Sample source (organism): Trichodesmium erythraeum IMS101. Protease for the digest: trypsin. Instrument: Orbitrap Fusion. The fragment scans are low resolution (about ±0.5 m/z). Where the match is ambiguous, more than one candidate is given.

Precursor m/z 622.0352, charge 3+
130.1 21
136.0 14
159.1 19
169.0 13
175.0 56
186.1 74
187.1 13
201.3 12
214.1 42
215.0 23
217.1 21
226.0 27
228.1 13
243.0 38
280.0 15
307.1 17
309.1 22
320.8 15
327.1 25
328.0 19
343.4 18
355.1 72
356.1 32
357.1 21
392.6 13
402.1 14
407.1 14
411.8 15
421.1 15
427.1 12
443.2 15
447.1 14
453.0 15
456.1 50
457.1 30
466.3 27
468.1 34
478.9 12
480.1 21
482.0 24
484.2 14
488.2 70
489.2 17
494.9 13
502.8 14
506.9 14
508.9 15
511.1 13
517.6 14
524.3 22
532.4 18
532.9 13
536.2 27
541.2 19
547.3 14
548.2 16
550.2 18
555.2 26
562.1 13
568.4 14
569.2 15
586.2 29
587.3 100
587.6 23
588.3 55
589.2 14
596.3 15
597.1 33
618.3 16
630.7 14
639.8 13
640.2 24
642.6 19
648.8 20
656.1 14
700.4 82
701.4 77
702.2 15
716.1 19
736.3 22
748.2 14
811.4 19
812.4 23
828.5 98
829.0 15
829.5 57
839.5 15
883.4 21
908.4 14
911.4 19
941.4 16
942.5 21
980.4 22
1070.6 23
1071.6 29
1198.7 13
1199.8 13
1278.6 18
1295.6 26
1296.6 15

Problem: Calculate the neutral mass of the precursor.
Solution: 1863.084 Da, the result of (m/z minus 1.00728) times 3.

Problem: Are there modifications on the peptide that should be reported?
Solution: Negative.

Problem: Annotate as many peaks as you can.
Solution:
ion	m/z
y1	175.0
y4	488.2
y5	587.3
y6	700.4
y7	828.5
y9	1070.6
y9++	536.2
y10	1198.7
y11++	648.8
b2	214.1
b3	327.1
b4	456.1
b5	569.2
y7-NH3	811.4
b3-H2O	309.1
a2	186.1
a5	541.2
y4 M+1	489.2

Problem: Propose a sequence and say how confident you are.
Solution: NVLELPQELQIVSIIR
How sure: 99%

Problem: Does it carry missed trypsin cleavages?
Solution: Missed sites: 0.

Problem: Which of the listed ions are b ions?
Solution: b2, b3, b4 and b5.